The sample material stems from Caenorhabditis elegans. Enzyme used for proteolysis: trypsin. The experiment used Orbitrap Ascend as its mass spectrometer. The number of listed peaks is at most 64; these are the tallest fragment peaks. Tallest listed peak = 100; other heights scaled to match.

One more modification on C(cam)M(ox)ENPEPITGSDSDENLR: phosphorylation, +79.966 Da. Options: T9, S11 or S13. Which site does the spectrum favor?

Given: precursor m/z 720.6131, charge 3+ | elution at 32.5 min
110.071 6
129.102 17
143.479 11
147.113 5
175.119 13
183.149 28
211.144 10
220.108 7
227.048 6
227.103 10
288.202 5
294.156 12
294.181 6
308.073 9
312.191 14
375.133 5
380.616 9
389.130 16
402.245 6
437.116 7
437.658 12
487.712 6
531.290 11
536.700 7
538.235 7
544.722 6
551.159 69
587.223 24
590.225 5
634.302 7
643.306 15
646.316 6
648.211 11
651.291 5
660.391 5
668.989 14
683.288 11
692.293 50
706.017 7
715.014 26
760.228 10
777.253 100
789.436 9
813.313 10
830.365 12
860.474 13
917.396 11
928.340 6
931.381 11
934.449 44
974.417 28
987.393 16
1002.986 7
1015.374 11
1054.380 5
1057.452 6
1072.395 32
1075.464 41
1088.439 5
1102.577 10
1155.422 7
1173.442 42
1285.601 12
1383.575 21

y6 at 813.313 and y7 at 928.340: consistent with S13, not with S11. The observation of y6 at 813.313, y8 at 1015.374 and y9 at 1072.395 is consistent with S13 and inconsistent with T9. The modification lies on S13, hence C(cam)M(ox)ENPEPITGSDS(ph)DENLR.

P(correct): 99%
Annotated peaks:
175.119	y1
183.149	internal PI-28
211.144	internal PI
227.103	internal PE
288.202	y2
294.181	internal PIT-18
308.073	b2
312.191	internal PIT
402.245	y3
437.116	b3
487.712	y9-98^2+
531.290	y4
536.700	y9^2+
538.235	y10-98^2+
551.159	b4
587.223	y10^2+
643.306	y12-98^2+
646.316	y5
648.211	b5
683.288	y12-18^2+
692.293	y12^2+
760.228	b6-17
777.253	b6
813.313	y6
830.365	y7-98
917.396	y8-98
928.340	y7
974.417	y9-98
987.393	b8
1015.374	y8
1054.380	y9-18
1072.395	y9
1075.464	y10-98
1088.439	b9
1155.422	y10-18
1173.442	y10
1285.601	y12-98
1383.575	y12